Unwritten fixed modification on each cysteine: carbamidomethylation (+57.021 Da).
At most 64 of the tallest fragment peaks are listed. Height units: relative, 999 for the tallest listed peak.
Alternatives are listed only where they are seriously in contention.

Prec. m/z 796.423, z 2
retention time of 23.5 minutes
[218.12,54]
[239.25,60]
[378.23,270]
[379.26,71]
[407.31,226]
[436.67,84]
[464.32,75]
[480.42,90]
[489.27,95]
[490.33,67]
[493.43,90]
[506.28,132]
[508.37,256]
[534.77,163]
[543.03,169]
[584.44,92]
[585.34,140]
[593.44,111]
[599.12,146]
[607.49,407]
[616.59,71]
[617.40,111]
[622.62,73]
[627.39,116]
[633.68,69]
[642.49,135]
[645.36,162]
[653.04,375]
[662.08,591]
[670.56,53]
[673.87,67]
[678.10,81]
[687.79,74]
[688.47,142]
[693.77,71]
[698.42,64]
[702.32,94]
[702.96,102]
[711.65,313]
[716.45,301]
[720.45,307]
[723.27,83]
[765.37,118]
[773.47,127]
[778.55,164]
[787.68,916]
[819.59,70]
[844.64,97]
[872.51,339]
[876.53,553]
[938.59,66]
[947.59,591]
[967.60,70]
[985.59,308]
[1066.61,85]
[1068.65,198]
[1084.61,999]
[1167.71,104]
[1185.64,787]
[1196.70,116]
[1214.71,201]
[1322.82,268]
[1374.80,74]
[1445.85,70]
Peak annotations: 218.12: y2+; 378.23: y3+; 506.28: y4+; 607.49: y5+; 720.45: y6+; 819.59: y7+; 876.53: y8+; 947.59: y9+; 1084.61: y10+; 543.03: y10++; 1185.64: y11+; 593.44: y11++; 1322.82: y12+; 662.08: y12++; 711.65: y13++; 407.31: b4+; 508.37: b5+; 645.36: b6+; 716.45: b7+; 773.47: b8+; 872.51: b9+; 985.59: b10+; 493.43: b10++; 1214.71: b12+; 1374.80: b13+; 1445.85: b14+; 489.27: y4-NH3+; 1066.61: y10-H2O+; 1167.71: y11-H2O+; 584.44: y11-H2O++; 653.04: y12-H2O++; 627.39: b6-H2O+; 698.42: b7-H2O+; 967.60: b10-H2O+; 1068.65: b11-H2O+; 1196.70: b12-H2O+; 480.42: a5+; 617.40: a6+; 702.32: y6-H2O+ or y13-H2O++; 787.68: precursor-H2O++
Plausible peptides:
#1 GIVHTHAGVLTQCAK (99%)
Elemental formula: C68H114N22O20S
Calculated monoisotopic mass: 1590.8300 Da
Share of listed intensity explained: 82%
Stretches of unproven order: G1-I2

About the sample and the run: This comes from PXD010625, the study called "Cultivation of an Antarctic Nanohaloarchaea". The study cultivates the Antarctic nanohaloarchaeon Candidatus Nanohaloarchaeum antarcticus and shows it depends on the haloarchaeal host Halorubrum lacusprofundi. Proteomics of an enrichment co-culture rich in the nanohaloarchaeon assessed its metabolic pathways and the very large SPEARE protein. Protein from one culture was separated by gel electrophoresis into molecular-weight slices, and each slice was analysed. The digestion used trypsin. Measurements were performed with Orbitrap Fusion Lumos as the instrument. Low-resolution MS/MS; allow 0.5 m/z on fragment masses.